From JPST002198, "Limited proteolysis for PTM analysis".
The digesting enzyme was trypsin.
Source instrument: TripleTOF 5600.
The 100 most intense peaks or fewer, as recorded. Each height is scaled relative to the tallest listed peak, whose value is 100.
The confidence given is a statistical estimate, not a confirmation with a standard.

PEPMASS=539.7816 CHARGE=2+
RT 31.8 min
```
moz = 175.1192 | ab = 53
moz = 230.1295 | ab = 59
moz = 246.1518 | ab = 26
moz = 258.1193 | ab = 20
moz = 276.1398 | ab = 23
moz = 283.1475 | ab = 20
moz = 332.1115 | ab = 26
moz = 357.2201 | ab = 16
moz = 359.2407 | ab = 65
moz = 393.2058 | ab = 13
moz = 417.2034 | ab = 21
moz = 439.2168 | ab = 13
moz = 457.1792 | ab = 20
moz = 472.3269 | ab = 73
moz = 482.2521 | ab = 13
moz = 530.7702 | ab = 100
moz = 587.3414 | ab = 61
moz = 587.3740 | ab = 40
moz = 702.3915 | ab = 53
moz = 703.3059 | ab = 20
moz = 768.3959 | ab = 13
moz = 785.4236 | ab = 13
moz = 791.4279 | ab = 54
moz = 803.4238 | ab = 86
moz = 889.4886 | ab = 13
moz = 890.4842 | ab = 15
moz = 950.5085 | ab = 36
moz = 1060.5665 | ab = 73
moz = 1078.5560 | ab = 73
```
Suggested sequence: QFTDDLIAR (0.99)
Modifications: none
Formula: C47H75N13O16
Calculated monoisotopic mass: 1077.5455 Da
Mass error: +2.9 ppm
Intensity explained: 67%
Backbone bonds with an ion: 8 of 8
Source protein: L-serine dehydratase 2 (sdaB, P30744)
Species: Escherichia coli
Neutral mass: 1077.549 Da
Peak identities: 175.1192 (y1+) | 246.1518 (y2+) | 359.2407 (y3+) | 472.3269 (y4+) | 587.3414 (y5+) | 702.3915 (y6+) | 803.4238 (y7+) | 950.5085 (y8+) | 276.1398 (b2+) | 785.4236 (y7-H2O+) | 393.2058 (y7-H2O++) | 258.1193 (b2-H2O+) | 703.3059 (b6-NH3+) | 530.7702 (p-H2O++) | 1078.5560 (p+) | 332.1115 (internal TDD)